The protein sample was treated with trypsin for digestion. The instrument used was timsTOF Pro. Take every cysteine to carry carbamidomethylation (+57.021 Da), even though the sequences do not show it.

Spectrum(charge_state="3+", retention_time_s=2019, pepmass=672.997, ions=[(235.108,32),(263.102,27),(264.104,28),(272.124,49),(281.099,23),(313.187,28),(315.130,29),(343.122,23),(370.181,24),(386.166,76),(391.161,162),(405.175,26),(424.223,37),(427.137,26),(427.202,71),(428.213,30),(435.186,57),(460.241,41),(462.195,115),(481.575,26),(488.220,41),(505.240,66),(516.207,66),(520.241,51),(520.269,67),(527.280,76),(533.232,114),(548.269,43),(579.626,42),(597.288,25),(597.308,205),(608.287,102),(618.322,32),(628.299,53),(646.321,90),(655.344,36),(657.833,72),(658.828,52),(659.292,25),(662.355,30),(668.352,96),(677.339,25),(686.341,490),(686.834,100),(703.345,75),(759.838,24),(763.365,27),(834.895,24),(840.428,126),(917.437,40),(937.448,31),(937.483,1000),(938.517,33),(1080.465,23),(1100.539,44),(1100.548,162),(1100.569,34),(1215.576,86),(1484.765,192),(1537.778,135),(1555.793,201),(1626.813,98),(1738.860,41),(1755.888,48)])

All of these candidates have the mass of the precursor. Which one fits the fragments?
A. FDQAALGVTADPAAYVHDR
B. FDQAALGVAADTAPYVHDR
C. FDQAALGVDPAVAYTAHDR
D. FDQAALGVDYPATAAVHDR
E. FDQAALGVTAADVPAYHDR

Selected: D, FDQAALGVDYPATAAVHDR.

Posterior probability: 0.99
Explained peaks: 235.108 -> a2 | 263.102 -> b2 | 272.124 -> internal-GVD | 313.187 -> internal-AALG | 315.130 -> internal-DQA | 386.166 -> internal-DQAA | 391.161 -> b3 | 427.202 -> y3 | 435.186 -> internal-GVDY | 460.241 -> y9-H2O^2 | 462.195 -> b4 | 505.240 -> a5 | 516.207 -> b5-NH3 | 533.232 -> b5 | 597.308 -> y5 | 608.287 -> y11^2 | 618.322 -> a6 | 628.299 -> b6-H2O | 646.321 -> b6 | 657.833 -> y12^2 | 668.352 -> y6 | 677.339 -> y13-H2O^2 | 686.341 -> y13^2 | 703.345 -> b7 | 840.428 -> y8 | 917.437 -> b9 | 937.483 -> y9 | 1100.548 -> y10 | 1215.576 -> y11 | 1484.765 -> y14 | 1537.778 -> y15-H2O | 1555.793 -> y15 | 1626.813 -> y16